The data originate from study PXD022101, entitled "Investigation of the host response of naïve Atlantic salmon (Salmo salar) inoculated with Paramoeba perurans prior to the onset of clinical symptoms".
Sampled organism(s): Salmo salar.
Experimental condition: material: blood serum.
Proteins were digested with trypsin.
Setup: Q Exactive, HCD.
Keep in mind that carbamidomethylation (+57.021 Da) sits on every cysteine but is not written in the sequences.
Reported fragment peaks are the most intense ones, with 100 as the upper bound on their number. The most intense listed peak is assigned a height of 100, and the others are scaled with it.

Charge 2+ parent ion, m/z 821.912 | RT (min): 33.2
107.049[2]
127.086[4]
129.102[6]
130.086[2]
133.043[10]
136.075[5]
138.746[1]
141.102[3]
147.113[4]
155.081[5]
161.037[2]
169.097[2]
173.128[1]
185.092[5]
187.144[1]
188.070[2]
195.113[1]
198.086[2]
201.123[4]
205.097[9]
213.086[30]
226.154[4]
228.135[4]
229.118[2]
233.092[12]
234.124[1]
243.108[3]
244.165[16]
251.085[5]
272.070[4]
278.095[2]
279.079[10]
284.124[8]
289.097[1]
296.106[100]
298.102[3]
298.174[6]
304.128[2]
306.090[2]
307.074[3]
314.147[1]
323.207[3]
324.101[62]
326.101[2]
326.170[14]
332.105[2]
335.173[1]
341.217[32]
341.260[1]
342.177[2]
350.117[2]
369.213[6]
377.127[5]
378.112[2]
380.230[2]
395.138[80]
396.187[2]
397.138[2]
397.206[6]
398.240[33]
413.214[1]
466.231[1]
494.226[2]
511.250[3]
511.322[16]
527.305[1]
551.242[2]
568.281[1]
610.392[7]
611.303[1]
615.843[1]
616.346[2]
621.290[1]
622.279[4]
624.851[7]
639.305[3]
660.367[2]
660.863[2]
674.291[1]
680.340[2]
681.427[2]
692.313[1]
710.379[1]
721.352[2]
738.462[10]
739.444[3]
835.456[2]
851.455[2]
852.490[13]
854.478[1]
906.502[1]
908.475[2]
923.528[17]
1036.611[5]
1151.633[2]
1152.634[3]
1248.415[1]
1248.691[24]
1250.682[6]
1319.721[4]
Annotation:
127.086: int GP-CO
129.102: y1-H2O
130.086: y1-NH3
133.043: a1
136.075: imm Y
141.102: int AP-CO
147.113: y1
155.081: int GP
169.097: int AP
185.092: int PD-CO
195.113: int PP
201.123: int DI-CO
213.086: int PD
226.154: y2-H2O
228.135: int GAV
229.118: int DI
243.108: int ANG
244.165: y2
284.124: int APD
296.106: a2
306.090: b2-H2O
314.147: int ANGA
323.207: y3-H2O
324.101: b2
326.170: int PDI
341.217: y3
342.177: int NGAV
377.127: b3-H2O
380.230: y4-H2O
395.138: b3
397.206: int APDI
398.240: y4
511.250: int PDIAN
511.322: y5
610.392: y6
615.843: y13-H2O²⁺
616.346: y13-H2O²⁺ iso1
624.851: y13²⁺
660.367: y14²⁺
660.863: y14²⁺ iso1
681.427: y7
852.490: y9
906.502: y10-NH3
923.528: y10
1036.611: y11
1151.633: y12
1152.634: y12 iso1
1248.691: y13
1319.721: y14
Potential peptides:
1. CYAPDIANGAVIGPPK - 99%
Mods: only the fixed ones
Elemental formula: C73H115N19O22S
Calculated mass: 1641.8185 Da
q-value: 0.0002
Protein's organism: Salmo salar
Residues whose order the peaks leave open: C1-Y2, N8-G9